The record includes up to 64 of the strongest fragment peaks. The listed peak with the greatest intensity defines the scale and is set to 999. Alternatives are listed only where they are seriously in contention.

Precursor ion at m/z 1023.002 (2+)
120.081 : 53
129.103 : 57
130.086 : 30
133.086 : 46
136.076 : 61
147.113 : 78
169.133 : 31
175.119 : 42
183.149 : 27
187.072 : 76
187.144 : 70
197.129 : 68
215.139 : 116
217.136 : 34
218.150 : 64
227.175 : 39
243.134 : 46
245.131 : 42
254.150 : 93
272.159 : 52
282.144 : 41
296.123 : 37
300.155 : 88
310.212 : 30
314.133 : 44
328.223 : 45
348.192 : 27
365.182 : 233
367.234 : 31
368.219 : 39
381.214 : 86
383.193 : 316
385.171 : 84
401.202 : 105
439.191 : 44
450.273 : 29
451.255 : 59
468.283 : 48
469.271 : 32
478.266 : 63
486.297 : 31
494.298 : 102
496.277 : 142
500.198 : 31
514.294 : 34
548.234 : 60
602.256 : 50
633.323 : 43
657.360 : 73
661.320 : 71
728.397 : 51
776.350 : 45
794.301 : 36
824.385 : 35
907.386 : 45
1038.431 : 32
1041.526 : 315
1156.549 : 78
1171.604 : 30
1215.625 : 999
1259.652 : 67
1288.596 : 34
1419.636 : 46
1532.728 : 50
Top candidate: EGLTILMMDPSEAYLYAK
Certainty: almost certain
Modified residues: none
Chemical formula: C92H145N19O29S2
Cleavages seen: 11 of 17
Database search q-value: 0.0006
Neutral mass: 2043.989 Da
Stretches of unproven order: E1-G2, I5-M8, P10-E12
Interpreted peaks:
120.081 : 53 ?
129.103 : 57 y1-H2O
130.086 : 30 y1-NH3
133.086 : 46 ?
136.076 : 61 imm Y
147.113 : 78 y1
169.133 : 31 ?
175.119 : 42 ?
183.149 : 27 ?
187.072 : 76 b2
187.144 : 70 ?
197.129 : 68 ?
215.139 : 116 ?
217.136 : 34 ?
218.150 : 64 y2
227.175 : 39 ?
243.134 : 46 ?
245.131 : 42 ?
254.150 : 93 ?
272.159 : 52 a3
282.144 : 41 b3-H2O
296.123 : 37 PSE-H2O internal
300.155 : 88 b3
310.212 : 30 LTI-H2O internal
314.133 : 44 PSE internal
328.223 : 45 LTI internal
348.192 : 27 AYL internal
365.182 : 233 ?
367.234 : 31 ?
368.219 : 39 ?
381.214 : 86 y3
383.193 : 316 b4-H2O
385.171 : 84 PSEA internal
401.202 : 105 b4
439.191 : 44 ?
450.273 : 29 ?
451.255 : 59 ?
468.283 : 48 ?
469.271 : 32 ?
478.266 : 63 ?
486.297 : 31 ?
494.298 : 102 y4
496.277 : 142 b5-H2O
500.198 : 31 ?
514.294 : 34 ?
548.234 : 60 PSEAY internal
602.256 : 50 ?
633.323 : 43 ?
657.360 : 73 y5
661.320 : 71 PSEAYL internal
728.397 : 51 y6
776.350 : 45 ?
794.301 : 36 ?
824.385 : 35 ?
907.386 : 45 ?
1038.431 : 32 ?
1041.526 : 315 y9
1156.549 : 78 y10
1171.604 : 30 ?
1215.625 : 999 ?
1259.652 : 67 ?
1288.596 : 34 ?
1419.636 : 46 ?
1532.728 : 50 ?

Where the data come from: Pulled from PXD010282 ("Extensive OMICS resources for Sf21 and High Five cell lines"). Organisms in this study: Spodoptera frugiperda and Trichoplusia ni. Sample details: strain: Sf21; material: cells; extract: tryptic peptides, high pH reversed-phase prefractionated; method: MaxQuant Andromeda peak list, HCD FTMS. The proteins had been digested by trypsin. Where isotope peaks gave a fragment's charge, it was converted to its singly charged m/z.